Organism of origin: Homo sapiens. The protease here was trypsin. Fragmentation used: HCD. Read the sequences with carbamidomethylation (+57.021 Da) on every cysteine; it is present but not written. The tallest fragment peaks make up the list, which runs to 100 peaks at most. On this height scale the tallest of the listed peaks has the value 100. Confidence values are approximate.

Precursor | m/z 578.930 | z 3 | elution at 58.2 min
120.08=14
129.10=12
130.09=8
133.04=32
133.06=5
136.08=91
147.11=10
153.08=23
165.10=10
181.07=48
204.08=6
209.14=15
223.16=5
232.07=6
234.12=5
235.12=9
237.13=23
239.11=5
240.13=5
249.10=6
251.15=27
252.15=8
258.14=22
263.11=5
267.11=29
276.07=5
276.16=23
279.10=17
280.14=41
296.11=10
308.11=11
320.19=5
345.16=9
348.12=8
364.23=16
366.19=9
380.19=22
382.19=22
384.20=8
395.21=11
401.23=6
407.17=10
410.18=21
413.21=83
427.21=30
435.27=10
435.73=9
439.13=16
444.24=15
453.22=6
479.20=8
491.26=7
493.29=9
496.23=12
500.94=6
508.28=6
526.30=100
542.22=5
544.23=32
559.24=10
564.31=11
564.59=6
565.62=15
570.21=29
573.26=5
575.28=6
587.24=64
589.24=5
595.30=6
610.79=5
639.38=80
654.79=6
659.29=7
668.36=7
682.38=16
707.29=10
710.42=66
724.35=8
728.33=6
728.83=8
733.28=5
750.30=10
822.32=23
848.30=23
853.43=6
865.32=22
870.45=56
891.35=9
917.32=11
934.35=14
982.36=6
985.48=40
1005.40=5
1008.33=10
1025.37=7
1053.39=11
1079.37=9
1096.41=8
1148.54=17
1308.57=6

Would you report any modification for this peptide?
Yes. Modification list: carbamylation on the N-terminus.

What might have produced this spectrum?
(carb)-HVFCYDCAILHEK [confident]

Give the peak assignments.
526.30: y4, 136.08: Y immonium, 413.21: y3, 639.38: y5, 710.42: y6, 587.24: b4, 870.45: y7, 181.07: b1, 280.14: b2, 985.48: y8, 133.04: C(cam) immonium, 427.21: b3, 267.11: internal-HE, 251.15: internal-LH, 153.08: a1, 276.16: y2, 865.32: b6, 380.19: internal-LHE, 258.14: y2-H2O, 1148.54: y9, 279.10: internal-YD, 439.13: internal-CYD, 364.23: internal-ILH, 120.08: F immonium, 129.10: y1-H2O, 308.11: internal-FC, 395.21: y3-H2O, 750.30: b5, 147.11: y1, 435.27: internal-AILH, 407.17: internal-VFC, 435.73: y7++, 345.16: internal-CAI, 1096.41: b8, 130.09: y1-NH3, 728.83: y11++ iso1, 252.15: a2, 654.79: y10++, 204.08: internal-CA-CO, 853.43: y7-NH3, 1308.57: y10, 728.33: y11++, 508.28: y4-H2O, 249.10: internal-HE-H2O, 232.07: internal-CA, 223.16: internal-LH-CO, 573.26: prec-NH3+++, 320.19: y5++, 239.11: internal-HE-CO, 276.07: internal-DC

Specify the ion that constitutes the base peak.
Identity of m/z 526.30: y4 - the last 4 residues (LHEK), charge 1+.